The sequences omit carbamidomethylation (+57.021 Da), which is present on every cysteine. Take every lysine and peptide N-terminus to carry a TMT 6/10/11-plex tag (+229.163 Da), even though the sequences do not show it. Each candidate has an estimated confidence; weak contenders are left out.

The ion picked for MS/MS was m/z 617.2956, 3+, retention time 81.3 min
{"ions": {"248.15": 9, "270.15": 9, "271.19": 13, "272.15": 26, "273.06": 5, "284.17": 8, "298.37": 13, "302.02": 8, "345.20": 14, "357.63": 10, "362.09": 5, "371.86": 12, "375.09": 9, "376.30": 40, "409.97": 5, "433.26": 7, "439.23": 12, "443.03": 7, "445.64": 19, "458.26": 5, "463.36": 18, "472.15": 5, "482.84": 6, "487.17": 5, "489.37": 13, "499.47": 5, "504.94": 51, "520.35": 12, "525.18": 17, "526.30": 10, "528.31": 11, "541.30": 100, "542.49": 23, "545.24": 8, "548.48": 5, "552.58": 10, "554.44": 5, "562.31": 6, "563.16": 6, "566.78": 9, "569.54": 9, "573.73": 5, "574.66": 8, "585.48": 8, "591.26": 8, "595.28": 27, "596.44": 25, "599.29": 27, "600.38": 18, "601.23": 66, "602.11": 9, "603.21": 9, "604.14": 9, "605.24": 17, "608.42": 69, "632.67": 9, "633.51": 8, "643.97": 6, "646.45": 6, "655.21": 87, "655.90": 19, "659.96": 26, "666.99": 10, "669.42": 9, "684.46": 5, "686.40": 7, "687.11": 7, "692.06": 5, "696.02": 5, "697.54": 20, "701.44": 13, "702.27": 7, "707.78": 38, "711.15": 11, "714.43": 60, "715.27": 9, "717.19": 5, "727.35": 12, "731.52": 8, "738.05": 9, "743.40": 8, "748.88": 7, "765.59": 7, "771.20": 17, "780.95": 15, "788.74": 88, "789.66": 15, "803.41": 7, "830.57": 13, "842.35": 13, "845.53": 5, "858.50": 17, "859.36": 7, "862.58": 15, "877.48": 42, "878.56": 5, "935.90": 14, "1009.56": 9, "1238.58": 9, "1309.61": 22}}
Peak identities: 541.30 y5 | 655.21 b9²⁺ | 714.43 b4 | 504.94 b6²⁺ | 877.48 b5 | 595.28 y6-NH3 | 272.15 y2 | 542.49 y5 M+1 | 1309.61 b9 | 697.54 y12²⁺ | 780.95 b12-H2O²⁺ | 271.19 y5²⁺ | 842.35 y8 | 727.35 y7 | 439.23 b2-H2O or b5²⁺ | 528.31 b3 | 715.27 b4 M+1 | 1238.58 b8 | 686.40 a4 | 562.31 b7²⁺ | 646.45 b9-H2O²⁺ | 487.17 y9²⁺ | 878.56 b5 M+1
Plausible peptides: {"VQAWYMDDAPGDPR": "near certain, 99%"}
PTMs: only the fixed ones | Precursor error: -1.0 ppm | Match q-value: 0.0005 | Protein match: Acireductone dioxygenase (ADI1, Q9BV57) | Position in protein: 2-15 | Organism: Homo sapiens | Order not fixed by the main ion series: V1-Q2, P10-D12, P13-R14

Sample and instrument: Source species: Homo sapiens. The protease used was trypsin. Tandem mass spectra were obtained on Orbitrap Fusion Lumos by means of CID fragmentation. Fragment masses are of low resolution, good to about 0.5 m/z.